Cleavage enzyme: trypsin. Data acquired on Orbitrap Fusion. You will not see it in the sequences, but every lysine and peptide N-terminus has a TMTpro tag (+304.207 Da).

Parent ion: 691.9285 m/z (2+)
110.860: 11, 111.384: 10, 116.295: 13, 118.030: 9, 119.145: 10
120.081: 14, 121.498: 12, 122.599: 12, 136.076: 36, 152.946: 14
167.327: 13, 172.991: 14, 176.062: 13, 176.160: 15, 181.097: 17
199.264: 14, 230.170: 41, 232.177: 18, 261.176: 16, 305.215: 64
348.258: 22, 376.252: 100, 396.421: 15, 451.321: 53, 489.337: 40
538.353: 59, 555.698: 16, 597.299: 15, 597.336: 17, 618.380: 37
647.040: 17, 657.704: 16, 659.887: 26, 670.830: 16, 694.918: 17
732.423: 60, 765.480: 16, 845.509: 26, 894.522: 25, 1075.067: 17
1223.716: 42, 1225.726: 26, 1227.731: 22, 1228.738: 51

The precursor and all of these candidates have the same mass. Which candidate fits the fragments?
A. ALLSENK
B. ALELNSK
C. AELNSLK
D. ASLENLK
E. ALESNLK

ALELNSK, listed as B.

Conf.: strong
Explained peaks:
b1+: 376.25
tag ion: 305.22
y2+: 538.35
y1+: 451.32
b2+: 489.34
b3+: 618.38
b5+: 845.51
y5+: 894.52
a1+: 348.26
y4+: 765.48